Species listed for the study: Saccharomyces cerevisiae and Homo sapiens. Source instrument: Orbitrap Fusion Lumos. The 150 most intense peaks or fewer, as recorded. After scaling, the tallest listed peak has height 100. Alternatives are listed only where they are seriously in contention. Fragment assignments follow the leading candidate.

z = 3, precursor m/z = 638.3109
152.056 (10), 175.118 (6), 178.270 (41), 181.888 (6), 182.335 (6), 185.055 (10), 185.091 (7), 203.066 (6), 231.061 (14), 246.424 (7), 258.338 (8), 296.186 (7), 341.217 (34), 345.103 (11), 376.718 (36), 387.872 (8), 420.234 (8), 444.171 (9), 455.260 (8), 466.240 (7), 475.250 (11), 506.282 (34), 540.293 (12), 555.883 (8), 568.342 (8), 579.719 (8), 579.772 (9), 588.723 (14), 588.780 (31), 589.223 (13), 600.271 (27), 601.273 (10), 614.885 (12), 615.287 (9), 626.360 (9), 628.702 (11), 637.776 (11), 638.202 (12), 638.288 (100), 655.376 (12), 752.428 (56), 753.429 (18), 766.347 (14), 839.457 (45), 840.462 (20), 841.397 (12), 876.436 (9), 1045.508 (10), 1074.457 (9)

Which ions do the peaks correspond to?
y3 +PPK = 341.217, y4 +N = 455.260, y5 +I = 568.342, y6 +S = 655.376, y7 +P = 752.428, y7++ = 376.718, y8 +S = 839.457, y8++ = 420.234, b2 +DD = 231.061, b3 +N = 345.103, b4 +V = 444.171, b5 +R = 600.271, b9 = 1074.457, b7-H3PO4 = 766.347, a2 = 203.066, SP internal = 185.091, b5 isotope = 601.273, y7 isotope = 753.429, y8 isotope = 840.462

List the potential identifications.
DDNVRPS[Phospho]PISPSINPPK (near certain, 99%)

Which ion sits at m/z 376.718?
The identity of the m/z 376.718 peak is y7++: the last 7 residues (PSINPPK), charge 2+.

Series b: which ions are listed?
b2, b3, b4, b5 and b9.

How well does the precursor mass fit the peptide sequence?
Error in ppm: +0.9 (calculated m/z 638.3103).